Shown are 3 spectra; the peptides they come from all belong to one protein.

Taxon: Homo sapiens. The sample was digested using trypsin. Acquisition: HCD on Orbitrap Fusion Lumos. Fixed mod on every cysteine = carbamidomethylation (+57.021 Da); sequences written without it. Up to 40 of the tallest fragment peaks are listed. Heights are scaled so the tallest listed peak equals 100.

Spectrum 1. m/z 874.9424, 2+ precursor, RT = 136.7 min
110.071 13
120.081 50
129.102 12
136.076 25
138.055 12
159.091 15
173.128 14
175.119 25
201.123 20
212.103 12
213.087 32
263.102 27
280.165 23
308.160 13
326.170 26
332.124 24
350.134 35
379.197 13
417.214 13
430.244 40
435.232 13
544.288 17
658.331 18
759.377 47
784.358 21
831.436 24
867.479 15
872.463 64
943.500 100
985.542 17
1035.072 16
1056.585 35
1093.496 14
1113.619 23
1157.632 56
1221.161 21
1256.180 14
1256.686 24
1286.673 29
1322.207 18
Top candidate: FDSLETLALTNNPWK
How sure: 99%
Annotation: y8 943.500, y7 872.463, y10 1157.632, F immonium 120.081, y6 759.377, y3 430.244, y9 1056.585, b3 350.134, y11 1286.673, b2 263.102, b3-H2O 332.124, SL internal 201.123, y5 658.331, y4 544.288, W immonium 159.091, SL-CO internal 173.128, y1-H2O 129.102, NP internal 212.103

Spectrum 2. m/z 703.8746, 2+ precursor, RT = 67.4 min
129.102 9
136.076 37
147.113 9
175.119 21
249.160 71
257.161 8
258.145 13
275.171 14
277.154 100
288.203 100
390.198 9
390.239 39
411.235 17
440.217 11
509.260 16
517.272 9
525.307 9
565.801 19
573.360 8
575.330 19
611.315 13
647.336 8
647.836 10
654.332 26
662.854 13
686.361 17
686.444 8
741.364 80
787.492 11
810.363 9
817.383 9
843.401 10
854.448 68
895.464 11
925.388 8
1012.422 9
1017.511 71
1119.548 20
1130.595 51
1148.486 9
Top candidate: IYLYLSHNDIR
How sure: 99%
Annotation: y2 288.203, b2 277.154, y6 741.364, y8 1017.511, a2 249.160, y7 854.448, y9 1130.595, b3 390.239, Y immonium 136.076, y5 654.332, y1 175.119, b9 1119.548, y9^2 565.801, y8^2 509.260, YLY internal 440.217, y10^2 isotope 647.836, y4 517.272, y10^2 647.336

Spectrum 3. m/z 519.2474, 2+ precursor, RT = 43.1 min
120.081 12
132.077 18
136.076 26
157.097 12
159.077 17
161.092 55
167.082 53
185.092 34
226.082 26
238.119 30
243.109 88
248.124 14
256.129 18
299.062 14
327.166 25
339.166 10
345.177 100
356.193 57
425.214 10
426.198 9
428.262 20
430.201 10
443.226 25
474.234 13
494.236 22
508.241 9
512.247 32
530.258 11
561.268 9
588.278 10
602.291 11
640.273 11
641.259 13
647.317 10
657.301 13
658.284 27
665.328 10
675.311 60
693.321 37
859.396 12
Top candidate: NQLSSYPSAA
How sure: 99%
Annotation: y4 345.177, b2 243.109, b6-H2O 675.311, b3 356.193, y2 161.092, PS-H2O internal 167.082, b6 693.321, PS internal 185.092, b5-H2O 512.247, PSA-H2O internal 238.119, b2-NH3 226.082, Y immonium 136.076, y4-H2O 327.166, b4 443.226, PSA internal 256.129, SA internal 159.077, y3 248.124, b8-H2O 859.396, PS-CO internal 157.097, b5 530.258, a6 665.328, b3-NH3 339.166, b4-H2O 425.214, b4-NH3 426.198, y5 508.241

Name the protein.
Chondroadherin (CHAD, O15335).

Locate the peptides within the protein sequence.
IYLYLSHNDIR (102-112), NQLSSYPSAA (205-214), FDSLETLALTNNPWK (289-303).

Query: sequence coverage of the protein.
36 of 359 residues (10%).